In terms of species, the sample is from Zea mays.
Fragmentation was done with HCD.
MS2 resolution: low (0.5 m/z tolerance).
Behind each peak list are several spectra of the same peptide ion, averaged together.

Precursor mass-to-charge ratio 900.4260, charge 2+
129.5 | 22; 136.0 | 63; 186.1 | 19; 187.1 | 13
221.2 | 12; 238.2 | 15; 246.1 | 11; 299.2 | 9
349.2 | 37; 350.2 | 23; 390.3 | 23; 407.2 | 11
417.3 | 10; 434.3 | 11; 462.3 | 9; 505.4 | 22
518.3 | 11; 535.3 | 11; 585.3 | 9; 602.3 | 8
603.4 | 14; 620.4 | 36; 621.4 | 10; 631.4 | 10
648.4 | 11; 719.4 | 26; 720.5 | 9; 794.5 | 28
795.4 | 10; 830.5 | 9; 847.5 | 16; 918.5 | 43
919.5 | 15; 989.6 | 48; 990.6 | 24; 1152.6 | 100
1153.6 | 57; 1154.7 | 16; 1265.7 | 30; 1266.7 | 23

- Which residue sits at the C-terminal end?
  V, valine.

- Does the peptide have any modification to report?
  Modifications to report: none.

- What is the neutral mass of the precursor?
  1798.837 Da; that is (m/z − 1.00728) times 2.

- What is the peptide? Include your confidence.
  1. GEYGQIYAAQVDDGSKV - confident

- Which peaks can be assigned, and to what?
  immonium Y (136.0), b2+ (187.1), y2+ (246.1), b3+ (350.2), y4+ (390.3), b4+ (407.2), y5+ (505.4), b5-NH3+ (518.3), b5+ (535.3), y6-H2O+ (602.3), y6-NH3+ (603.4), y6+ (620.4), y6+ M+1 (621.4), b6-NH3+ (631.4), b6+ (648.4), y7+ (719.4), y7+ M+1 (720.5), b7-NH3+ (794.5), b7-NH3+ M+1 (795.4), y8-NH3+ (830.5), y8+ (847.5), y9+ (918.5), y9+ M+1 (919.5), y10+ (989.6), y10+ M+1 (990.6), y11+ (1152.6), y11+ M+1 (1153.6), y12+ (1265.7), y12+ M+1 (1266.7)

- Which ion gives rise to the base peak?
  Assignment for m/z 1152.6: y11+, i.e. the last 11 residues (YAAQVDDGSKV), charge 1+.